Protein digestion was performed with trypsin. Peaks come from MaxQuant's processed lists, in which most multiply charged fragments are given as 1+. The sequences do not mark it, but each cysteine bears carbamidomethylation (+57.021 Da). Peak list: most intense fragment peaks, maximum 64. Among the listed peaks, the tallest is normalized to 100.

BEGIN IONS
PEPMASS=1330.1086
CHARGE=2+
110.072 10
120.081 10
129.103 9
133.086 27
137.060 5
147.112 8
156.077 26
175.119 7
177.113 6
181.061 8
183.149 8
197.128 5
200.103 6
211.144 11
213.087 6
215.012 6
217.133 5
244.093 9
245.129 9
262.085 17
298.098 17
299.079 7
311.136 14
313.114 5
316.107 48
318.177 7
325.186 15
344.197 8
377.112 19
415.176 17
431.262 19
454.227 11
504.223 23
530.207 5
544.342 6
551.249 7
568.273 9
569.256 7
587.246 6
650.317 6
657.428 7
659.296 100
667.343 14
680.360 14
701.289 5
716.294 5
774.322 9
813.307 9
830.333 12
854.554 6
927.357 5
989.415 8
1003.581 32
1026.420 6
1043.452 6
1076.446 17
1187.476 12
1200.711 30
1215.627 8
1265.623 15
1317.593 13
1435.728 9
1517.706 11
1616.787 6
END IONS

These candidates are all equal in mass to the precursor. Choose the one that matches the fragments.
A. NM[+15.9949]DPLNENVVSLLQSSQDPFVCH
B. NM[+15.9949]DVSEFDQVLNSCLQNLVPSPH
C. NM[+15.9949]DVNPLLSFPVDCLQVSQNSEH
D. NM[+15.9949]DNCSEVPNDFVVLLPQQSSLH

Option A: NM[+15.9949]DPLNENVVSLLQSSQDPFVCH. The counts of b and y ions that match are 16 for A, 3 for B, 4 for C and 3 for D.

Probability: 99%
What each peak is: 110.072 immonium H, 120.081 immonium F, 156.077 y1, 183.149 internal-PL-CO, 211.144 internal-PL, 213.087 internal-DP, 217.133 internal-PF-CO, 244.093 internal-NE, 245.129 internal-PF, 262.085 b2, 298.098 y2-H2O, 313.114 b3-CH4SO, 316.107 y2, 325.186 internal-PLN, 344.197 internal-PFV, 377.112 b3, 415.176 y3, 454.227 internal-PLNE, 504.223 internal-PFVC, 568.273 internal-PLNEN, 587.246 b5, 659.296 y5, 667.343 internal-PLNENV, 701.289 b6, 774.322 y6, 813.307 b7-NH3, 830.333 b7, 927.357 b8-NH3, 989.415 y8, 1026.420 b9-NH3, 1043.452 b9, 1076.446 y9, 1187.476 y10-NH3, 1317.593 y11, 1517.706 y13, 1616.787 y14